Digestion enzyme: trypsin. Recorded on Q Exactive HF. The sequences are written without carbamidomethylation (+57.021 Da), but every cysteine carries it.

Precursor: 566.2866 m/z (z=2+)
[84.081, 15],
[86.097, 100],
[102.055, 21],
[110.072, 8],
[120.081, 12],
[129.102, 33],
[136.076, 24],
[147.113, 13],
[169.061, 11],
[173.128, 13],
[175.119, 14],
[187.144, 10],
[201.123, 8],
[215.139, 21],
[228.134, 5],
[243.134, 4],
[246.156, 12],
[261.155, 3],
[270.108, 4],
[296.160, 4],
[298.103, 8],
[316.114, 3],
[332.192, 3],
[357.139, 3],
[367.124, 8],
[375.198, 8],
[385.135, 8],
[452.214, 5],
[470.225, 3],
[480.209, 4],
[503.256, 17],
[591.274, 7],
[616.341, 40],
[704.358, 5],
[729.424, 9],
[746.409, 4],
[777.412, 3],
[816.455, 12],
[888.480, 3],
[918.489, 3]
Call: EGESILQEAR
P(correct): 0.99
Not ruled out: nothing close
Monoisotopic mass: 1130.5568 Da | Precursor mass error: +1.7 ppm | Matched intensity: 58% | Backbone bonds with an ion: 7 of 9 | Order not fixed by the main ion series: E1-E3
Fragment matches:
ion	m/z
imm(L/I)	86.097
a1	102.055
b2-H2O	169.061
int. SI-CO	173.128
y1	175.119
int. SI	201.123
y2	246.156
b3-H2O	298.103
b3	316.114
y3	375.198
b4-H2O	385.135
y4	503.256
y5	616.341
y6	729.424
y7	816.455